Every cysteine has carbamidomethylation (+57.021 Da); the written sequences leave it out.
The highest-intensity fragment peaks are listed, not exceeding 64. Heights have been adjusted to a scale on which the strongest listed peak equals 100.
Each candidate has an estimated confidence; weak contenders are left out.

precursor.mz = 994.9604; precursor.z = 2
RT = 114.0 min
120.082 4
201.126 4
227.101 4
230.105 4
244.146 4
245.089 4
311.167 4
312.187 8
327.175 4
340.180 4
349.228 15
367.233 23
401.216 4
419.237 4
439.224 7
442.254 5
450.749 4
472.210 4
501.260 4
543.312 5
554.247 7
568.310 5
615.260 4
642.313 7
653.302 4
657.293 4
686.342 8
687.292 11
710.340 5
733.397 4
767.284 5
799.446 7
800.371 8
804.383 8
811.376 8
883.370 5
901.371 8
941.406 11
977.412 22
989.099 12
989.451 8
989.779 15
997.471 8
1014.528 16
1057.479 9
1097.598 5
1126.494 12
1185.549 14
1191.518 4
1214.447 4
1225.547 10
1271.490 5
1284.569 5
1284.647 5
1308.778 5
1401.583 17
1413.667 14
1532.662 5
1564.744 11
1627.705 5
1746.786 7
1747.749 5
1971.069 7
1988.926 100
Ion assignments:
y3 439.224
y4 554.247
y5 653.302
y6 800.371
y8 1057.479
y9 1185.549
y11 1413.667
y14 1746.786
b7 804.383
b6-H2O 687.292
b13-H2O 1532.662
prec 1988.926
imm. F 120.082
Best hit: ELGFEEVQEQFVDEYK
Confidence: 0.99
Theoretical neutral mass: 1987.9051 Da | Intensity explained: 34% | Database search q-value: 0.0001 | Precursor neutral mass: 1987.906 Da | Residues the ladder does not order: E1-L2, G3-E5, E6-V7, E9-Q10, E14-K16

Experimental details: The sample: organism: Physcomitrella patens. Peptides were generated by digestion with trypsin. The instrument was TripleTOF 5600.